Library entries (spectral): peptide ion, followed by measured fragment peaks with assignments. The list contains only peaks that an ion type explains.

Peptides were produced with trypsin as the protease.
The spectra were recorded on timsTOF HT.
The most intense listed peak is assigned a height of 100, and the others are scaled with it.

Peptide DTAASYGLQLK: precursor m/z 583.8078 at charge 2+
260.197; 3 (y2)
270.107; 14 (b3-H2O)
288.118; 8 (b3)
299.172; 5 (GLQ internal)
331.159; 3 (a4)
334.176; 3 (YGL internal)
359.157; 9 (b4)
371.229; 3 (y3-NH3)
388.252; 6 (y3)
428.177; 6 (b5-H2O)
517.286; 5 (y10-H2O 2+)
558.363; 44 (y5)
591.243; 5 (b6-H2O)
721.424; 41 (y6)
808.456; 100 (y7)
861.475; 8 (y8-H2O)
879.494; 65 (y8)
950.529; 56 (y9)
Estimated confidence: very strong, 99%

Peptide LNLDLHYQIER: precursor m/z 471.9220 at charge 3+
417.242; 24 (y3)
423.216; 20 (y6 2+)
479.754; 17 (y7 2+)
545.302; 24 (y4)
593.814; 62 (y9 2+)
642.325; 85 (y10-NH3 2+)
708.372; 82 (y5)
845.430; 45 (y6)
958.519; 14 (y7)
1073.542; 91 (y8)
1300.664; 100 (y10)
Estimated confidence: very strong, 99%

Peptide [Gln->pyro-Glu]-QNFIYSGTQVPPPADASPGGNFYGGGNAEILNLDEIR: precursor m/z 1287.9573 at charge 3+
345.159; 2 (a3)
486.235; 9 (b4)
532.268; 2 (y4)
645.357; 1 (y5)
649.300; 5 (b5)
736.322; 4 (b6)
759.400; 8 (y6)
872.487; 5 (y7)
894.391; 2 (b8)
985.570; 2 (y8)
1004.449; 2 (b9-H2O)
1022.464; 2 (b9)
1053.525; 6 (y20 2+)
1103.515; 3 (b10-H2O)
1121.528; 34 (b10)
1190.069; 2 (y23 2+)
1470.745; 5 (y14)
2106.032; 22 (y20)
2193.048; 6 (y21)
2264.096; 1 (y22)
2392.097; 2 (b23)
2547.205; 4 (y25)
2644.267; 5 (y26)
2723.286; 5 (y27-H2O)
2741.313; 100 (y27)
2840.392; 4 (y28)
Estimated confidence: very strong, 99%

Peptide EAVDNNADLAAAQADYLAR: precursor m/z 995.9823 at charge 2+
246.158; 1 (y2)
359.242; 1 (y3)
512.201; 1 (b5-NH3)
522.302; 2 (y4)
529.226; 1 (b5)
625.256; 1 (b6-H2O)
626.240; 2 (b6-NH3)
637.331; 4 (y5)
643.268; 4 (b6)
696.287; 4 (b7-H2O)
708.369; 6 (y6)
714.302; 1 (b7)
811.318; 2 (b8-H2O)
829.332; 2 (b8)
836.431; 7 (y7)
837.413; 1 (y16-H2O 2+)
907.466; 9 (y8)
924.414; 1 (b9-H2O)
925.383; 1 (b9-NH3)
942.417; 4 (b9)
978.503; 11 (y9)
1013.457; 5 (b10)
1049.540; 8 (y10)
1084.498; 2 (b11)
1155.522; 1 (b12)
1162.613; 2 (y11)
1277.652; 2 (y12)
1576.782; 1 (y15)
1691.822; 1 (y16)
1990.954; 100 (precursor)
Estimated confidence: very strong, 99%

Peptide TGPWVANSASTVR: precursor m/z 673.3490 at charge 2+
256.129; 1 (b3)
256.145; 5 (PW-CO internal)
284.140; 6 (PW internal)
341.161; 3 (GPW internal)
375.235; 1 (y3)
383.208; 5 (PWV internal)
414.215; 14 (a4)
424.198; 2 (b4-H2O)
440.230; 2 (GPWV internal)
442.209; 10 (b4)
454.245; 1 (PWVA internal)
462.268; 4 (y4)
513.283; 10 (a5)
523.267; 4 (b5-H2O)
533.305; 5 (y5)
541.278; 13 (b5)
584.321; 1 (a6)
585.304; 1 (y11-H2O 2+)
612.315; 4 (b6)
620.338; 10 (y6)
709.333; 1 (b7-NH3)
717.353; 1 (y7-NH3)
734.381; 27 (y7)
788.391; 2 (y8-NH3)
805.418; 100 (y8)
887.456; 1 (y9-NH3)
904.487; 43 (y9)
1073.541; 1 (y10-NH3)
1090.566; 13 (y10)
1169.599; 3 (y11-H2O)
1187.621; 54 (y11)
1244.643; 6 (y12)
1345.691; 20 (precursor)
Estimated confidence: very strong, 99%

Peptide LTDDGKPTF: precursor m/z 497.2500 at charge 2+
364.186; 18 (y3)
389.128; 4 (TDDG internal)
416.178; 10 (DDGK internal)
549.304; 4 (y5)
630.306; 5 (b6)
664.333; 31 (y6)
779.359; 100 (y7)
828.410; 6 (b8)
880.406; 57 (y8)
Estimated confidence: very strong, 99%